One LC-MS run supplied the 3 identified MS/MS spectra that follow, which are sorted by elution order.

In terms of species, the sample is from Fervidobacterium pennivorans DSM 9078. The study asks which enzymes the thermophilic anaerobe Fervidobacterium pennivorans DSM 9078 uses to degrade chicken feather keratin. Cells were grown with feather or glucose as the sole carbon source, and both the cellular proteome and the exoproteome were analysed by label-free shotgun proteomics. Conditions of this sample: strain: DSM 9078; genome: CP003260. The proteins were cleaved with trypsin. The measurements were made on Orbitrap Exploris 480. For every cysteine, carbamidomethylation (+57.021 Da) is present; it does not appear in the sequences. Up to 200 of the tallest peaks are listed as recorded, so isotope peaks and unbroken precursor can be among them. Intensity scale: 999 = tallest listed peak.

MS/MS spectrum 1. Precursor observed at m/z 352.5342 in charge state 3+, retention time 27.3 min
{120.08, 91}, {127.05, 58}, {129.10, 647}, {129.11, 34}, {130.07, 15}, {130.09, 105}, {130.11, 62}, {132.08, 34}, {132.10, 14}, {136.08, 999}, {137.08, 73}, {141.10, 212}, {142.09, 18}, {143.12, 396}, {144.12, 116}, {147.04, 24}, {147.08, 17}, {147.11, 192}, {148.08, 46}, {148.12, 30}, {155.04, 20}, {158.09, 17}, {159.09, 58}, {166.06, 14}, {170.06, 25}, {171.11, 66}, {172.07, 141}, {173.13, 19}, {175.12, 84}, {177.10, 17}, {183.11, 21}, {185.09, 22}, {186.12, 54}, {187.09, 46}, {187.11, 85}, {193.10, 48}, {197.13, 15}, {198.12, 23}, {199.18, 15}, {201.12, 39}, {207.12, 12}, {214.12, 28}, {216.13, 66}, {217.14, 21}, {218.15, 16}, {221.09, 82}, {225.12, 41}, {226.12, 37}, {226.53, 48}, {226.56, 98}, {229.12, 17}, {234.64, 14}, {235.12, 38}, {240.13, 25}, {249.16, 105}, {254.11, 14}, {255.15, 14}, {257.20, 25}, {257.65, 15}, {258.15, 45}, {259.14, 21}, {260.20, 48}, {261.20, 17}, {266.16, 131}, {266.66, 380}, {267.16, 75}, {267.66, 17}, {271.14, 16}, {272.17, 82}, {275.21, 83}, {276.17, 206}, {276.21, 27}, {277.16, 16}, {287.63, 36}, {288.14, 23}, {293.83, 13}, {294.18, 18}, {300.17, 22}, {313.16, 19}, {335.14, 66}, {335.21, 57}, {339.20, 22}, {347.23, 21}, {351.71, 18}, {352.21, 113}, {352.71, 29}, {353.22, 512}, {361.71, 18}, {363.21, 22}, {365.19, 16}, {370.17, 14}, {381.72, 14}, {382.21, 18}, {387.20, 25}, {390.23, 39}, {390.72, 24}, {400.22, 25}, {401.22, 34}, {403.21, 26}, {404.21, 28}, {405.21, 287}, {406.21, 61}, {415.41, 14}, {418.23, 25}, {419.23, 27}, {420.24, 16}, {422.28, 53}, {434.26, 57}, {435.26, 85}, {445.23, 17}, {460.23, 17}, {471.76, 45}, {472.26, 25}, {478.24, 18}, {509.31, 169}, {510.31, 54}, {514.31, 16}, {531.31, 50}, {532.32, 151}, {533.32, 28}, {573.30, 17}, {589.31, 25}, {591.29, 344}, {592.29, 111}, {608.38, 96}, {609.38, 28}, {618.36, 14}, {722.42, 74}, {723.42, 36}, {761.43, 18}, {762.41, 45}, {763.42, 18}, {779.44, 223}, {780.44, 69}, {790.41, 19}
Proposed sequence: IYGNVSFKK (secure)
Modified residues: none; Measured neutral mass: 1054.581 Da; Residues whose order the peaks leave open: none
Ion assignments:
120.08  Imm-F
129.10  y1-H2O
130.09  y1-NH3
136.08  Imm-Y
137.08  Imm-Y iso1
147.11  y1
148.12  y1 iso1
249.16  a2
257.20  y2-H2O
259.14  b2-H2O
271.14  int GNV
275.21  y2
277.16  b2
335.14  int YGN
361.71  y6++
381.72  y7-NH3++
390.23  y7++
422.28  y3
471.76  y8++
472.26  y8++ iso1
509.31  y4
510.31  y4 iso1
608.38  y5
609.38  y5 iso1
722.42  y6
723.42  y6 iso1
761.43  y7-H2O
762.41  y7-NH3
779.44  y7
780.44  y7 iso1

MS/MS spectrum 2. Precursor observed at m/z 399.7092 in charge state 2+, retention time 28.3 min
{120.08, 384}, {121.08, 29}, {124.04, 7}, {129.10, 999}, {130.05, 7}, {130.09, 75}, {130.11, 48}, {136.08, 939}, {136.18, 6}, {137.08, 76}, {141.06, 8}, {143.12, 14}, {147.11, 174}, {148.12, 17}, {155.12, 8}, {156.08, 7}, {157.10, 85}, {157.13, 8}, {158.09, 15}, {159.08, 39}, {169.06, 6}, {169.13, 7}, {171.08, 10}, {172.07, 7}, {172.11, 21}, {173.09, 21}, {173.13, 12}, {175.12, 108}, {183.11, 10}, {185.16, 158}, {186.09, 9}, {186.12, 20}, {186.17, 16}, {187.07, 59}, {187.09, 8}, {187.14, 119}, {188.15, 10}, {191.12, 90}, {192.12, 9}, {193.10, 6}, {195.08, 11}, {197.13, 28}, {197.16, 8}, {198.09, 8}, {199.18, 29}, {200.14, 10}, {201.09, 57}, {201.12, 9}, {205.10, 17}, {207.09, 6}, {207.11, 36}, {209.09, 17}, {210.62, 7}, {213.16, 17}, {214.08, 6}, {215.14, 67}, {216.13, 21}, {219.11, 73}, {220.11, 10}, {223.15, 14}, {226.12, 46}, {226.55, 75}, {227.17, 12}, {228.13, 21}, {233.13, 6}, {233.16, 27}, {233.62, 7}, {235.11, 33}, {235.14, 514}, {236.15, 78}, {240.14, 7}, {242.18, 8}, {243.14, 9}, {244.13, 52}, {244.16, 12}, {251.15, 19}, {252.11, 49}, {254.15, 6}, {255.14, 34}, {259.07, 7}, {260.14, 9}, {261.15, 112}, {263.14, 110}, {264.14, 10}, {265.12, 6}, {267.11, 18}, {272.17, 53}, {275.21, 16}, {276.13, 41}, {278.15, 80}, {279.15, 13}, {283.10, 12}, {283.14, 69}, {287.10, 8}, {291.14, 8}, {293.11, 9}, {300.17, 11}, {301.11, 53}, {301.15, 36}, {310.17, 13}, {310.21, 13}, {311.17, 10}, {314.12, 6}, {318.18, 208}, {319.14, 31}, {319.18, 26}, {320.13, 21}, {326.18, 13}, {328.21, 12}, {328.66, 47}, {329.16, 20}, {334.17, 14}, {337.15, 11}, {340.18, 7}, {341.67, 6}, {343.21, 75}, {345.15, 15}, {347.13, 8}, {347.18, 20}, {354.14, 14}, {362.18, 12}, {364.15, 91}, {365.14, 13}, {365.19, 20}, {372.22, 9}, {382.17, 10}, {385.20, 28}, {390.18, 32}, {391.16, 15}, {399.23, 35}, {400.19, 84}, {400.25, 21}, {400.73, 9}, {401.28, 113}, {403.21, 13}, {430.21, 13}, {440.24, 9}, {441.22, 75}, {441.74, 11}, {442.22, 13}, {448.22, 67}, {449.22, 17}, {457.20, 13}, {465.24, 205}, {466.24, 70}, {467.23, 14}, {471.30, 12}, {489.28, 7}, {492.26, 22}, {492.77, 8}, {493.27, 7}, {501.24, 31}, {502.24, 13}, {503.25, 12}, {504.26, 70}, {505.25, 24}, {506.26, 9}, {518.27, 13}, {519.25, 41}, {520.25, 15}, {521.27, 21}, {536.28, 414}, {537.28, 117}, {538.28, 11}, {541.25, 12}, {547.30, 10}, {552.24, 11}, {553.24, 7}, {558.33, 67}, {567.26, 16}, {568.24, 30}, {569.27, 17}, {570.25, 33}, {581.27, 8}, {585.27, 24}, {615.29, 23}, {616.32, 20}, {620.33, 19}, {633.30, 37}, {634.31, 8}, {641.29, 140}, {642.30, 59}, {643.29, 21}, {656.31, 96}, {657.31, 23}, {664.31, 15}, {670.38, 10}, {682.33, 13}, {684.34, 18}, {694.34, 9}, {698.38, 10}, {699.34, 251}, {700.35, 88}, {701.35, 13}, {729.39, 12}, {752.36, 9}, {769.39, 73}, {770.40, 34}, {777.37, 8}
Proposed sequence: VYAFGNK (secure)
Modified residues: none; Measured neutral mass: 797.404 Da; Residues whose order the peaks leave open: none
Ion assignments:
120.08  Imm-F
121.08  Imm-F iso1
129.10  y1-H2O
130.09  y1-NH3
130.11  y1-H2O iso1
136.08  Imm-Y
137.08  Imm-Y iso1
147.11  y1
148.12  y1 iso1
172.07  int GN
191.12  int AF-CO
192.12  int AF-CO iso1
205.10  int FG
207.11  int YA-CO
219.11  int AF
220.11  int AF iso1
235.11  int YA
235.14  a2
236.15  a2 iso1
243.14  y2-H2O
244.13  y2-NH3
261.15  y2
263.14  b2
264.14  b2 iso1
276.13  int AFG
300.17  y3-H2O
301.15  y3-NH3
318.18  y3
319.14  int FGN
319.18  y3 iso1
334.17  b3
341.67  y6-NH3++
382.17  int YAF
390.18  int AFGN
465.24  y4
519.25  y5-NH3
520.25  y5-NH3 iso1
536.28  y5
537.28  y5 iso1
538.28  y5 iso2
699.34  y6
700.35  y6 iso1
701.35  y6 iso2

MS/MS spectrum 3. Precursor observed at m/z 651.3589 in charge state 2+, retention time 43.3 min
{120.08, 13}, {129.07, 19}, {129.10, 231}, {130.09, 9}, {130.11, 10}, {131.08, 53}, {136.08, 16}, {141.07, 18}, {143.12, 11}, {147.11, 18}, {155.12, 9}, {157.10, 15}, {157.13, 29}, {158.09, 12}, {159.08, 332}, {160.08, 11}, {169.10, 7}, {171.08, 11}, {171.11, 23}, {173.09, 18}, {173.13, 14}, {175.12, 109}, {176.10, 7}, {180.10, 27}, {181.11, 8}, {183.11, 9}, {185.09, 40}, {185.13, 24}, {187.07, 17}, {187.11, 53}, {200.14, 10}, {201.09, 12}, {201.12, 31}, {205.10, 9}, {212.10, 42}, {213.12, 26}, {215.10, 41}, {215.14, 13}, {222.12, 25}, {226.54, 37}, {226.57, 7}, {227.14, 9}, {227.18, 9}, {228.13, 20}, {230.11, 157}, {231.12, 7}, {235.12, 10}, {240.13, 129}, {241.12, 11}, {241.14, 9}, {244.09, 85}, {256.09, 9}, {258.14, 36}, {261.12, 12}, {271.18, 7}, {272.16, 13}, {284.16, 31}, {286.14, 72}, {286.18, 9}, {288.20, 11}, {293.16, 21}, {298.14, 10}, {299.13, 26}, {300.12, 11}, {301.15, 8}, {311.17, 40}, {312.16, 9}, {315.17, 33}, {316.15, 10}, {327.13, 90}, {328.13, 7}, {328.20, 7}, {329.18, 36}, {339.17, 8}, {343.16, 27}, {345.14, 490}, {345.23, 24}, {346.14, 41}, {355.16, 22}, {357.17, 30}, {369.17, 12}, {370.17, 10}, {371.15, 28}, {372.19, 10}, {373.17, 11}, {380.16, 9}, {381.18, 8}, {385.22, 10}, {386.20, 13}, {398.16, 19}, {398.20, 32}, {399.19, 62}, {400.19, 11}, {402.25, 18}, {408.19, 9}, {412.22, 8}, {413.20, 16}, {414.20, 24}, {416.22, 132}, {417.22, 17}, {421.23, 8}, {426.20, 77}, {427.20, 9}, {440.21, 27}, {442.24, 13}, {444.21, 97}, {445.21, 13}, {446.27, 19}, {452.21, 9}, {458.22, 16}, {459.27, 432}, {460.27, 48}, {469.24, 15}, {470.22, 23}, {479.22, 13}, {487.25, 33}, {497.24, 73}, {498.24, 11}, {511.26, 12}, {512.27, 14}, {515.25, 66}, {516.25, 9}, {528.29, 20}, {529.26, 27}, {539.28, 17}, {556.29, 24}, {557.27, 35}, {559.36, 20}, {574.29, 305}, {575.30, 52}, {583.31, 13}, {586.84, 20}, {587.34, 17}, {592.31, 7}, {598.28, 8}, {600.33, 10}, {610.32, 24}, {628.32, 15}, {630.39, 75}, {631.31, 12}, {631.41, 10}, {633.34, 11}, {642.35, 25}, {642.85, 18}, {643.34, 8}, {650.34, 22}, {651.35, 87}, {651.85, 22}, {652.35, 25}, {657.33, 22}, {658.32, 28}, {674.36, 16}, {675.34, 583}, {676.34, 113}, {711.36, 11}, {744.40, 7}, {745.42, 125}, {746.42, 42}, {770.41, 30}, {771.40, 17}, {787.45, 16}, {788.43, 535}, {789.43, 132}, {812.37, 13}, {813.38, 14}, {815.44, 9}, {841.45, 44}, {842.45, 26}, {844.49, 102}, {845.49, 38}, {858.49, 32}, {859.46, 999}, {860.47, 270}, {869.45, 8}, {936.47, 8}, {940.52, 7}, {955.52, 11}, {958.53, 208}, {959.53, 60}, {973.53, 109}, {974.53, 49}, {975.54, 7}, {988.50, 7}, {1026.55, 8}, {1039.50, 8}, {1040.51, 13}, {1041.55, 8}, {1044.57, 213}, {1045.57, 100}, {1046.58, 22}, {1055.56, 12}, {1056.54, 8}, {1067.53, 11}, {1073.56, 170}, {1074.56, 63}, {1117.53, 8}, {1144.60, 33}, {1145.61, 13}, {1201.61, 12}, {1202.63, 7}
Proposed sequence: EKAEVDALTGLR (probable)
Modified residues: none; Measured neutral mass: 1300.703 Da; Residues whose order the peaks leave open: none
Ion assignments:
158.09  y1-NH3
175.12  y1
240.13  b2-H2O
241.12  b2-NH3
241.14  b2-H2O iso1
258.14  b2
271.18  y2-NH3
288.20  y2
311.17  b3-H2O
312.16  b3-NH3
328.20  y3-NH3
329.18  b3
345.23  y3
440.21  b4-H2O
446.27  y4
458.22  b4
539.28  b5-H2O
559.36  y5
586.84  y11++
587.34  y11++ iso1
630.39  y6
642.35  prec-H2O++
642.85  prec-H2O++ iso1
651.35  prec++
651.85  prec++ iso1
652.35  prec++ iso2
745.42  y7
746.42  y7 iso1
844.49  y8
845.49  y8 iso1
955.52  y9-H2O
973.53  y9
974.53  y9 iso1
975.54  y9 iso2
1026.55  y10-H2O
1044.57  y10
1045.57  y10 iso1
1046.58  y10 iso2